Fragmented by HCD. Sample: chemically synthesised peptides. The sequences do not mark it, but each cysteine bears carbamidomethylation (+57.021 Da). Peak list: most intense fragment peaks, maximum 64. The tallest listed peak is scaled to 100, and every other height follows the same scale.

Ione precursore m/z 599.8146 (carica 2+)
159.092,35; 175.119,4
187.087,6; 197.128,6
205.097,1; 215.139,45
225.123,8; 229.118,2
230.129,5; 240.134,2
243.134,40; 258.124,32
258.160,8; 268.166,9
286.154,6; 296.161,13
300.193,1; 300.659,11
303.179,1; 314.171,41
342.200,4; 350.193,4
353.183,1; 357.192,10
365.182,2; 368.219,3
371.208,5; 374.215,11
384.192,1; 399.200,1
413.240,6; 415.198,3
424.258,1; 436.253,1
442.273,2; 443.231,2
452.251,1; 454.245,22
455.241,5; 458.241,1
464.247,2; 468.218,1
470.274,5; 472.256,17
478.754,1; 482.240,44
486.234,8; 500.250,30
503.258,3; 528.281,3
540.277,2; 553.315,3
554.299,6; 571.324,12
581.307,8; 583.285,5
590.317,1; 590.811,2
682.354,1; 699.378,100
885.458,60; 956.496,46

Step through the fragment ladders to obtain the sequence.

Charge 2+ and m/z 599.8146 put the neutral mass of the precursor at 1197.615 Da.

The y ions, taken from the C-terminus, build up from water plus a proton (19.018):
y1 175.119: +156.101 = R
y2 303.179: +128.060 = Q
y3 374.215: +71.036 = A
y4 503.258: +129.043 = E
y6 699.378: +196.120 = possibly P + V
y7 885.458: +186.080 = W
y8 956.496: +71.038 = A
From the last y ion up to MH+: 242.13 = possibly E + L/I, or K + N

b series, read from the N-terminus, starting from a proton (1.007):
b2 243.134: +242.127 = possibly E + L/I, or K + N
b3 314.171: +71.037 = A
b4 500.250: +186.079 = W

Combined: <gap 242.127>AW<gap 196.120>EAQR. These steps give only the mass of each gap.

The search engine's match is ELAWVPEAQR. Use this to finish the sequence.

242.127 Da is EL, whose residues add up to 242.127.
196.120 Da is VP, whose residues add up to 196.121.
Whole peptide: calculated 1197.614 Da, measured 1197.615.

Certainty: 0.99
Assigned peaks:
m/z 159.09: immonium W
m/z 175.12: y1
m/z 197.13: internal VP
m/z 215.14: a2
m/z 225.12: b2-H2O
m/z 230.13: internal AW-CO
m/z 243.13: b2
m/z 258.12: internal AW
m/z 286.15: y2-NH3
m/z 296.16: b3-H2O
m/z 300.66: y5++
m/z 303.18: y2
m/z 314.17: b3
m/z 350.19: y6++
m/z 357.19: y3-NH3
m/z 371.21: internal LAW
m/z 374.22: y3
m/z 443.23: y7++
m/z 454.25: internal AWVP
m/z 470.27: internal LAWV
m/z 472.26: a4
m/z 478.75: y8++
m/z 482.24: b4-H2O
m/z 486.23: y4-NH3
m/z 500.25: b4
m/z 503.26: y4
m/z 581.31: b5-H2O
m/z 583.29: y5-NH3
m/z 590.81: prec-H2O++
m/z 682.35: y6-NH3
m/z 699.38: y6
m/z 885.46: y7
m/z 956.50: y8